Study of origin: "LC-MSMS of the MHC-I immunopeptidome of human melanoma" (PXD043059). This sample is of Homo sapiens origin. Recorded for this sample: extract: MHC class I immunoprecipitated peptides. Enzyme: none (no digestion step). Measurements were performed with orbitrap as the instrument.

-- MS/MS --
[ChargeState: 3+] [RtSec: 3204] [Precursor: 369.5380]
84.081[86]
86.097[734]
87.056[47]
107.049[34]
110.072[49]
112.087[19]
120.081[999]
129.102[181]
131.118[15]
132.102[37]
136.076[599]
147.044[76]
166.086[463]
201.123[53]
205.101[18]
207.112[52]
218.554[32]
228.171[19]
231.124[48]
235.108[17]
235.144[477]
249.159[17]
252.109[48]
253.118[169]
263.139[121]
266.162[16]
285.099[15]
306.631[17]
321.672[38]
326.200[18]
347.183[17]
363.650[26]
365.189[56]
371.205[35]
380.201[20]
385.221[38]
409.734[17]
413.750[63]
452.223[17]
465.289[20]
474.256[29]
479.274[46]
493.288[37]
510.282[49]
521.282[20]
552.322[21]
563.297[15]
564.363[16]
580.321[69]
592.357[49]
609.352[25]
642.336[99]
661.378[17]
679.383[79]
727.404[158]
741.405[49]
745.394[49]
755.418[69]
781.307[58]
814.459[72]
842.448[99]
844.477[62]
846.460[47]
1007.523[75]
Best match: VYVKHNISF (0.99)
Modified residues: none | Error: +0.1 ppm | Share of listed intensity explained: 70% | Bond coverage: 6 of 8 | Organism: Homo sapiens | Precursor neutral mass: 1105.592 Da
Peak labels: 84.081 imm. K-NH3, 86.097 imm. L/I, 87.056 imm. N, 110.072 imm. H, 120.081 imm. F, 136.076 imm. Y, 166.086 y1+, 201.123 IS internal, 228.171 VK internal, 235.108 y2-H2O+, 235.144 a2+, 252.109 HN internal, 253.118 y2+, 263.139 b2+, 266.162 KH internal, 371.205 b6++, 380.201 KHN internal, 452.223 HNIS internal, 479.274 VKHN internal, 493.288 KHNI internal, 609.352 b5-H2O+, 741.405 b6+, 745.394 y6+, 844.477 y7+, 1007.523 y8+